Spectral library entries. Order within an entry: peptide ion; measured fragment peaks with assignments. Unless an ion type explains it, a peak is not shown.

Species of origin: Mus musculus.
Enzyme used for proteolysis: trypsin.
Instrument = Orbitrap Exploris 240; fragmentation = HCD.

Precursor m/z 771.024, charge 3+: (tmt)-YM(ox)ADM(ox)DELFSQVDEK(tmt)
120.0791 (811) = immonium F,
136.0738 (82) = immonium Y,
207.1097 (53) = int FS-CO,
216.0946 (174) = int SQ,
230.1665 (593) = tag ion,
235.1043 (56) = int FS,
245.0730 (135) = int DE,
263.0655 (117) = int DM(ox),
365.2333 (105) = a1,
376.2700 (380) = y1,
378.0904 (51) = int DM(ox)D,
392.1060 (38) = int M(ox)DE,
393.2274 (123) = b1,
415.2284 (45) = y5-H2O++,
476.2638 (38) = b2-CH4SO,
487.3000 (104) = y2-H2O,
505.3105 (555) = y2,
540.2606 (187) = b2,
583.3015 (46) = a3,
602.3268 (43) = y3-H2O,
611.2962 (174) = b3,
620.3358 (999) = y3,
662.3243 (219) = b4-CH4SO,
698.3271 (32) = a4,
719.4021 (557) = y4,
726.3207 (456) = b4,
809.3572 (68) = b5-CH4SO,
829.4460 (36) = y5-H2O,
830.4324 (125) = y5-NH3,
847.4583 (148) = y5,
873.3542 (191) = b5,
924.3807 (240) = b6-CH4SO,
934.4889 (317) = y6,
988.3784 (272) = b6,
1053.4219 (408) = b7-CH4SO,
1081.5530 (112) = y7,
1089.4238 (58) = a7,
1117.4187 (521) = b7,
1166.5048 (165) = b8-CH4SO,
1202.5048 (51) = a8,
1230.5013 (166) = b8
Est. probability: 99%

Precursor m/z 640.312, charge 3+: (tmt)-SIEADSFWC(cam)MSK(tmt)
120.0790 (606) = immonium F,
133.0410 (146) = immonium C(cam),
159.0893 (999) = immonium W,
187.0687 (23) = int AD,
230.1663 (251) = tag ion,
264.0791 (35) = int C(cam)M-CO,
289.2032 (19) = a1,
292.0742 (19) = int C(cam)M,
306.1552 (19) = int FW-CO,
317.1972 (106) = b1,
319.1179 (25) = int WC(cam)-CO,
334.1500 (20) = int FW,
347.1116 (28) = int WC(cam),
376.2697 (277) = y1,
402.2854 (33) = a2,
430.2796 (109) = b2,
445.2895 (20) = y2-H2O,
463.3004 (735) = y2,
531.3253 (35) = a3,
559.3202 (332) = b3,
576.3280 (20) = y3-H2O,
594.3388 (559) = y3,
602.3594 (21) = a4,
630.3552 (141) = b4,
727.3701 (15) = b5-H2O,
736.3558 (19) = y4-H2O,
737.3399 (21) = y4-NH3,
745.3797 (610) = b5,
754.3652 (413) = y4,
804.4163 (91) = a6,
814.4005 (312) = b6-H2O,
832.4106 (561) = b6,
940.4415 (63) = y5,
951.4824 (208) = a7,
961.4679 (121) = b7-H2O,
979.4766 (242) = b7,
1137.5574 (26) = a8,
1165.5587 (19) = b8
Est. probability: 99%

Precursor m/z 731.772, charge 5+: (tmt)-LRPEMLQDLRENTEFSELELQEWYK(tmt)
120.0790 (148) = immonium F,
136.0737 (151) = immonium Y,
159.0892 (572) = immonium W,
215.1355 (98) = int EL-CO,
217.0788 (53) = int SE,
225.1197 (59) = int EL-H2O,
230.1103 (37) = int QE-CO,
230.1663 (166) = tag ion,
240.0942 (62) = int QE-H2O,
242.1459 (71) = int LQ,
243.1300 (76) = int EL,
258.1041 (91) = int QE,
330.1611 (34) = int SEL,
354.6945 (51) = y3-NH3++,
371.1866 (55) = int ELQ,
376.2698 (704) = y1,
482.7491 (49) = y5-H2O++,
499.3481 (46) = b2,
539.3305 (999) = y2,
606.8242 (287) = b8++,
652.3354 (332) = b14+++,
701.3557 (159) = b15+++,
725.4053 (488) = y3,
773.3795 (639) = b17+++,
811.0745 (110) = b18+++,
811.4080 (244) = b18+++ 13C,
836.4370 (74) = y4-H2O,
854.0876 (208) = b19+++,
854.4434 (347) = b12-NH3++,
964.4988 (73) = y5-H2O,
965.4739 (103) = y5-NH3,
969.4859 (48) = b14-NH3++,
969.9898 (72) = b14-NH3++ 13C,
977.9976 (233) = b14++,
982.5029 (80) = y5,
1051.5328 (88) = b15++,
1078.5048 (60) = y15-H2O++,
1086.0385 (83) = b16-H2O++,
1086.5389 (148) = b16-NH3++,
1095.0458 (99) = b16++,
1151.0555 (76) = b17-NH3++,
1159.5662 (594) = b17++,
1212.6421 (155) = b8,
1216.1060 (67) = b18++,
1216.6069 (147) = b18++ 13C,
1280.6268 (200) = b19++
Est. probability: 99%

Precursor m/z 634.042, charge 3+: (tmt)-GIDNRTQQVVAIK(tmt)
230.1665 (521) = tag ion,
376.2693 (712) = y1,
489.3514 (353) = y2,
515.2958 (999) = b3,
560.3882 (650) = y3,
571.7993 (346) = b8++,
659.4572 (443) = y4,
693.4121 (773) = y10++,
693.9144 (844) = y10++ 13C,
706.3854 (341) = b11++,
706.8848 (515) = b11++ 13C
Est. probability: 99%